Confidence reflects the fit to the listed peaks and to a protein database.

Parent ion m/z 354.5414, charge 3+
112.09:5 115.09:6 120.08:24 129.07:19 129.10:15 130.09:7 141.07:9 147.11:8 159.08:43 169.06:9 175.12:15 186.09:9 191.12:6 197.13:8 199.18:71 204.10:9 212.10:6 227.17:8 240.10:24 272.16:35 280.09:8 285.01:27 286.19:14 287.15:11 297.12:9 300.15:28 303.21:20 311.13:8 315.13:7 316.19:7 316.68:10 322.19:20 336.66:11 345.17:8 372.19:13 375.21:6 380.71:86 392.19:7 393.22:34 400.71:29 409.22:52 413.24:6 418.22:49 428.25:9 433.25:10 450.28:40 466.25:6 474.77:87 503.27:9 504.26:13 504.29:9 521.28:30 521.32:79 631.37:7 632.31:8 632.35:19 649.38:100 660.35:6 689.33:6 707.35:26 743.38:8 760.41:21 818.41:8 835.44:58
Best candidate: LIE(+57.02)QAFRK - very likely
Molecular formula: C48H80N14O13 | Calculated monoisotopic mass: 1060.6029 Da | Precursor error: -0.5 ppm | Intensity explained: 59% | Backbone bonds with an ion: 7 of 7 | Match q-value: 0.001 | Source protein: Forkhead box protein K2 (FOXK2, Q01167) | Protein positions: 342-349 | Organism: Homo sapiens | Measured neutral mass: 1060.602 Da
Explained peaks:
y1	147.11
y2	303.21
y3	450.28
y4	521.32
y5	649.38
y6	835.44
y6++	418.22
y7++	474.77
b2	227.17
b3	413.24
y1-H2O	129.10
y1-NH3	130.09
y2-NH3	286.19
y3-NH3	433.25
y4-NH3	504.29
y5-NH3	632.35
y5-NH3++	316.68
y6-NH3	818.41
y6-H2O++	409.22
y7-NH3++	466.25
a2	199.18
int. IE(+57.02)-CO	272.16
int. E(+57.02)Q-H2O	297.12
int. IE(+57.02)	300.15
int. E(+57.02)Q	315.13
int. AFR	375.21
int. QAFR	503.27
imm. R-NH3	112.09
imm. F	120.08

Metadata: The biological source of the sample is Homo sapiens. Recorded for this sample: material: immunoprecipitated FOXK2 protein; extract: FOXK2 immunoprecipitation, S-Trap digest. For digestion, trypsin was used. Spectra were recorded on Orbitrap Fusion Lumos using HCD fragmentation.